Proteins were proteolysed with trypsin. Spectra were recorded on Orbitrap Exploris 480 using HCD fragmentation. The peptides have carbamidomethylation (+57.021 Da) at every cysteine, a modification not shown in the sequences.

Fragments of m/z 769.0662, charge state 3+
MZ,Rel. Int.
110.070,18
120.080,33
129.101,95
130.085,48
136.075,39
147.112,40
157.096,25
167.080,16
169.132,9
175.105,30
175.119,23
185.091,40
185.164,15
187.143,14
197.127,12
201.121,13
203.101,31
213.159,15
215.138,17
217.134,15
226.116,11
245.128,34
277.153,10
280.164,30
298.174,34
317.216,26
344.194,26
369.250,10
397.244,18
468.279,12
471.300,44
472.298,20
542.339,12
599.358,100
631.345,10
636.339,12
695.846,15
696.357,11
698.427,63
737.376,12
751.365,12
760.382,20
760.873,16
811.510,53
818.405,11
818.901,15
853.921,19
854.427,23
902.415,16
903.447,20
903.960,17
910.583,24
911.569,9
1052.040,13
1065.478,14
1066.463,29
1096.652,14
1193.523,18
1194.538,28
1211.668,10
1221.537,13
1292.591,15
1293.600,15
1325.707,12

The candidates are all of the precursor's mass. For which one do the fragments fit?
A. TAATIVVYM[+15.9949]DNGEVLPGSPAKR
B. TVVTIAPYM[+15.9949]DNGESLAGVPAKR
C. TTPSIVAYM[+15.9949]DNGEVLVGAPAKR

C fits best.

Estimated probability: 0.99
Assigned peaks: 136.08 = Imm-Y, 175.11 = a2, 175.12 = y1, 185.09 = b2-H2O, 203.10 = b2, 226.12 = GAP internal, 280.16 = PSI-H2O internal, 298.17 = PSI internal, 397.24 = PSIV internal, 468.28 = PSIVA internal, 471.30 = y4, 542.34 = y5, 599.36 = y6, 631.35 = PSIVAY internal, 698.43 = y7, 811.51 = y8, 818.41 = y15 2+, 818.90 = y15 2+ 13C, 853.92 = y16 2+, 854.43 = y16 2+ 13C, 903.45 = y17 2+, 910.58 = y9, 1052.04 = y20 2+, 1096.65 = y11, 1325.71 = y13